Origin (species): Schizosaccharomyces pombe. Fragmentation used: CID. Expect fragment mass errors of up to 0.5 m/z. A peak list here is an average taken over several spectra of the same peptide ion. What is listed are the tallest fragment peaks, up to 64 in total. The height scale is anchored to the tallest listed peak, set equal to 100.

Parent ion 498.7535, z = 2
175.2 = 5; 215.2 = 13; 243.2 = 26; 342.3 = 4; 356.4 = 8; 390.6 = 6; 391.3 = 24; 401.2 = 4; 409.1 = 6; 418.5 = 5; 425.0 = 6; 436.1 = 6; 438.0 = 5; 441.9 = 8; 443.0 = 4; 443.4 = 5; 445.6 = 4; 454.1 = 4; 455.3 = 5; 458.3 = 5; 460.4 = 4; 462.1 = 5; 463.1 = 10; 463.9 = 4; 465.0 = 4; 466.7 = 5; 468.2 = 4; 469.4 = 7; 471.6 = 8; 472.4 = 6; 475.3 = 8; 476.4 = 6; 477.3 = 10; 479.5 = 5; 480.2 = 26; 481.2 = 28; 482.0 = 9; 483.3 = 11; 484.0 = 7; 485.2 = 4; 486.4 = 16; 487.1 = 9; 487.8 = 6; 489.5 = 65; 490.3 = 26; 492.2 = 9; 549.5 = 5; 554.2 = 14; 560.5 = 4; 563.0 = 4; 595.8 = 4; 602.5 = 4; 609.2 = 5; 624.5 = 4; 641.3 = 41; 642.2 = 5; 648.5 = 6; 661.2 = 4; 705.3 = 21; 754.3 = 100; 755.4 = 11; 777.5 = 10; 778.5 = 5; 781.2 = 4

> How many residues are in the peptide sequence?
Residue count: 8.

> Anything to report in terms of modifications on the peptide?
No, nothing to report.

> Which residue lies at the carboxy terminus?
The residue is arginine (R).

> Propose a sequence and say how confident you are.
#1 LEISYSER, probability 0.99

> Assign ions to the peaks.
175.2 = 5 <y1>; 215.2 = 13 <a2>; 243.2 = 26 <b2>; 342.3 = 4 <?>; 356.4 = 8 <b3>; 390.6 = 6 <?>; 391.3 = 24 <y3>; 401.2 = 4 <?>; 409.1 = 6 <?>; 418.5 = 5 <?>; 425.0 = 6 <?>; 436.1 = 6 <?>; 438.0 = 5 <?>; 441.9 = 8 <?>; 443.0 = 4 <?>; 443.4 = 5 <b4>; 445.6 = 4 <?>; 454.1 = 4 <?>; 455.3 = 5 <?>; 458.3 = 5 <?>; 460.4 = 4 <?>; 462.1 = 5 <?>; 463.1 = 10 <?>; 463.9 = 4 <?>; 465.0 = 4 <?>; 466.7 = 5 <?>; 468.2 = 4 <?>; 469.4 = 7 <?>; 471.6 = 8 <?>; 472.4 = 6 <?>; 475.3 = 8 <?>; 476.4 = 6 <?>; 477.3 = 10 <?>; 479.5 = 5 <?>; 480.2 = 26 <?>; 481.2 = 28 <?>; 482.0 = 9 <?>; 483.3 = 11 <?>; 484.0 = 7 <?>; 485.2 = 4 <?>; 486.4 = 16 <?>; 487.1 = 9 <?>; 487.8 = 6 <?>; 489.5 = 65 <prec-18^2+>; 490.3 = 26 <?>; 492.2 = 9 <?>; 549.5 = 5 <?>; 554.2 = 14 <y4>; 560.5 = 4 <?>; 563.0 = 4 <?>; 595.8 = 4 <?>; 602.5 = 4 <?>; 609.2 = 5 <?>; 624.5 = 4 <?>; 641.3 = 41 <y5>; 642.2 = 5 <y5 isotope>; 648.5 = 6 <?>; 661.2 = 4 <?>; 705.3 = 21 <?>; 754.3 = 100 <y6>; 755.4 = 11 <y6 isotope>; 777.5 = 10 <?>; 778.5 = 5 <?>; 781.2 = 4 <?>